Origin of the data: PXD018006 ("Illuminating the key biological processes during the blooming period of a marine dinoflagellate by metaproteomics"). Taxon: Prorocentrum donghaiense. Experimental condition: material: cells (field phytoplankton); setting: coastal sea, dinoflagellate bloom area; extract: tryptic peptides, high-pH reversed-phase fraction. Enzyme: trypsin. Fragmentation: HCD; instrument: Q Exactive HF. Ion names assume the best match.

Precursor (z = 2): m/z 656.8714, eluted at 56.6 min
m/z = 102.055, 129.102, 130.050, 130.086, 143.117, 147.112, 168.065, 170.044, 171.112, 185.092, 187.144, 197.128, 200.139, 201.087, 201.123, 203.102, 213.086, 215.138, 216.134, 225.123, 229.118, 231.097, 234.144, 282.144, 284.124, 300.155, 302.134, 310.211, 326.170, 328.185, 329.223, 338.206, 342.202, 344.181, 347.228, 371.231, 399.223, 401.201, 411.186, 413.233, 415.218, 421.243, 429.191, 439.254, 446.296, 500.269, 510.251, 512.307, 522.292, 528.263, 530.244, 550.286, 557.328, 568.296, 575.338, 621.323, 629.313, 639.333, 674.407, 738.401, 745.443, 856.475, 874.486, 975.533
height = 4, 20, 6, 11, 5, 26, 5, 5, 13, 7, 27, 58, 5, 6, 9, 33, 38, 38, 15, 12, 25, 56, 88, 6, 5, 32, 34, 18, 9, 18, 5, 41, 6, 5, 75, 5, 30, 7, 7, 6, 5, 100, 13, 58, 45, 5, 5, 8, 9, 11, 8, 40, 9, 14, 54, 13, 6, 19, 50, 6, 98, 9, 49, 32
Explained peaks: 421.243 is b4-H2O; 745.443 is y7; 234.144 is y2; 347.228 is y3; 439.254 is b4; 197.128 is a2; 231.097 is int TE; 575.338 is y5; 674.407 is y6; 874.486 is y8; 446.296 is y4; 338.206 is b3; 550.286 is b5-H2O; 215.138 is int LT; 213.086 is int TE-H2O; 302.134 is int TEA; 203.102 is int TE-CO; 300.155 is int EAV; 975.533 is y9; 399.223 is int AVEV; 187.144 is int LT-CO; 147.112 is y1; 229.118 is int VE; 129.102 is y1-H2O; 639.333 is b6; 328.185 is int VEV; 310.211 is a3; 216.134 is y2-H2O; 568.296 is b5; 621.323 is b6-H2O; 171.112 is int AV; 225.123 is b2; 130.086 is y1-NH3; 557.328 is y5-H2O; 326.170 is int LTE-H2O; 201.123 is int LS; 856.475 is y8-H2O; 401.201 is int TEAV; 201.087 is int EA; 738.401 is b7; 282.144 is int EAV-H2O; 342.202 is int EVL; 284.124 is int TEA-H2O; 415.218 is int LTEA; 344.181 is int LTE; 143.117 is int AV-CO; 102.055 is immonium E
Proposed peptides:
#1 [-17.0265]-QLLTEAVEVLSK - firm, 99%
Mods: cyclisation to pyroglutamate on the N-terminus
Monoisotopic mass: 1311.7286 Da
Intensity explained: 92%
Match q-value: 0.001
Precursor neutral mass: 1311.728 Da
Residues whose order the peaks leave open: Q1-L2